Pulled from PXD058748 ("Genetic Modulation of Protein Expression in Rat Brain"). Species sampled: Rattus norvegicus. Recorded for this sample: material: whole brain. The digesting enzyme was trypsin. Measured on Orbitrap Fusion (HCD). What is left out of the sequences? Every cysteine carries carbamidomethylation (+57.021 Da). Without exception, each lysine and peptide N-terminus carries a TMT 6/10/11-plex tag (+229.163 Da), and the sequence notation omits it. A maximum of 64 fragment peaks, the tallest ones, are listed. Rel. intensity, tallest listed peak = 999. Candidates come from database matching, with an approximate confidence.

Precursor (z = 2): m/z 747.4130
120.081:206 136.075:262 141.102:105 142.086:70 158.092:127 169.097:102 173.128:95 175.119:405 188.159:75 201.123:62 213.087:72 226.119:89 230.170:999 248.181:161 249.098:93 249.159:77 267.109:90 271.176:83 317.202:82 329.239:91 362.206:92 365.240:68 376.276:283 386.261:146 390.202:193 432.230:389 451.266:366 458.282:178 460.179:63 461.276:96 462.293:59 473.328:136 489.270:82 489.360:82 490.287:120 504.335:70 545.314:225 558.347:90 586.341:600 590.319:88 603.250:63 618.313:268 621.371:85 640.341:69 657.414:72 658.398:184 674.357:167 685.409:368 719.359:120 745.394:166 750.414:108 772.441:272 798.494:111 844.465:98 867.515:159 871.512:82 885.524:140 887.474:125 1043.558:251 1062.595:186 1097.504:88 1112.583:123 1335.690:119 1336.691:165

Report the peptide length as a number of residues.
Its length is 11 residues.

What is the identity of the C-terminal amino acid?
The residue is arginine (R).

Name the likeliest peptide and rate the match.
SDLLNVGDYIR
Certainty: 99%

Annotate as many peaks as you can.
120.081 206 ?
136.075 262 imm. Y
141.102 105 ?
142.086 70 ?
158.092 127 y1-NH3
169.097 102 ?
173.128 95 ?
175.119 405 y1
188.159 75 ?
201.123 62 ?
213.087 72 ?
226.119 89 ?
230.170 999 tag ion
248.181 161 ?
249.098 93 ?
249.159 77 ?
267.109 90 ?
271.176 83 y2-NH3
317.202 82 b1
329.239 91 ?
362.206 92 ?
365.240 68 ?
376.276 283 ?
386.261 146 ?
390.202 193 ?
432.230 389 b2
451.266 366 y3
458.282 178 ?
460.179 63 ?
461.276 96 ?
462.293 59 ?
473.328 136 ?
489.270 82 ?
489.360 82 ?
490.287 120 ?
504.335 70 ?
545.314 225 b3
558.347 90 ?
586.341 600 ?
590.319 88 ?
603.250 63 ?
618.313 268 ?
621.371 85 ?
640.341 69 ?
657.414 72 ?
658.398 184 b4
674.357 167 ?
685.409 368 ?
719.359 120 ?
745.394 166 ?
750.414 108 ?
772.441 272 b5
798.494 111 ?
844.465 98 ?
867.515 159 ?
871.512 82 b6
885.524 140 ?
887.474 125 ?
1043.558 251 b8
1062.595 186 y9
1097.504 88 ?
1112.583 123 ?
1335.690 119 ?
1336.691 165 ?